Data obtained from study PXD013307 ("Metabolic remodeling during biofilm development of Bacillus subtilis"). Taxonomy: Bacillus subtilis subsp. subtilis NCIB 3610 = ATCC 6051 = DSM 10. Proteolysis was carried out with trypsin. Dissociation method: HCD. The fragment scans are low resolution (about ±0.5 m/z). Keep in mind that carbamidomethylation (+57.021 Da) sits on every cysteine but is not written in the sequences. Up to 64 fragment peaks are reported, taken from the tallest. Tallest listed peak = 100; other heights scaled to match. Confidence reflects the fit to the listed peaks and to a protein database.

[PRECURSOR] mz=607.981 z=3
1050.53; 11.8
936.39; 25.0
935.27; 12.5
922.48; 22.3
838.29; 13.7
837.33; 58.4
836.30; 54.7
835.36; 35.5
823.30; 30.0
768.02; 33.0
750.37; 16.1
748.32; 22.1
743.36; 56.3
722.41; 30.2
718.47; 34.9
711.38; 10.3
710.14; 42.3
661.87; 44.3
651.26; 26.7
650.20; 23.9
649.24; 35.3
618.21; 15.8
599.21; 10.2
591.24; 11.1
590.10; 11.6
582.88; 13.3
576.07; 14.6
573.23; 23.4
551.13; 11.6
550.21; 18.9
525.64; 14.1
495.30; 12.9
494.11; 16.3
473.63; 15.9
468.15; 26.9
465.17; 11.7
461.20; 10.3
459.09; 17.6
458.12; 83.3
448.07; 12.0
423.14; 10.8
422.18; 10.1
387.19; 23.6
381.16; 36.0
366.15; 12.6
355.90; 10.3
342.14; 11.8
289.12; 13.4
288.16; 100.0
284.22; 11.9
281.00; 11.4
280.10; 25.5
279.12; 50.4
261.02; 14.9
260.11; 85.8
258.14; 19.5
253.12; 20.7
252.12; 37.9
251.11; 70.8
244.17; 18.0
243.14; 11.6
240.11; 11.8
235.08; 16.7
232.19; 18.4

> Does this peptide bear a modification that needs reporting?
No, none to report.

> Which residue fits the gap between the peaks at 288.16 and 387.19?
The difference is 99.03, which corresponds to valine (V), residue mass 99.07.

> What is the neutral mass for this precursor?
Take the m/z, subtract 1.00728, multiply what remains by 3, and you get 1820.921 Da.

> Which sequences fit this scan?
TWVISANGAVIHDPEGR, firm

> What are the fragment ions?
ion	m/z
y2	232.19
a2	260.11
b2	288.16
b3	387.19
y4	458.12
y4 M+1	459.09
y10(2+)	525.64
y5	573.23
y11(2+)	582.88
y12(2+)	618.21
y13(2+)	661.87
y6	710.14
y14(2+)	718.47
b14-H2O(2+)	722.41
y15(2+)	768.02
y7	823.30
y8	922.48
y10	1050.53

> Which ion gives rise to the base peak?
The peak at m/z 288.16 is the ion b2, which here means the first 2 residues (TW), charge 1+.

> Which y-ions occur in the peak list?
y2, y4, y5, y6, y7, y8, y10, y11, y12, y13, y14 and y15.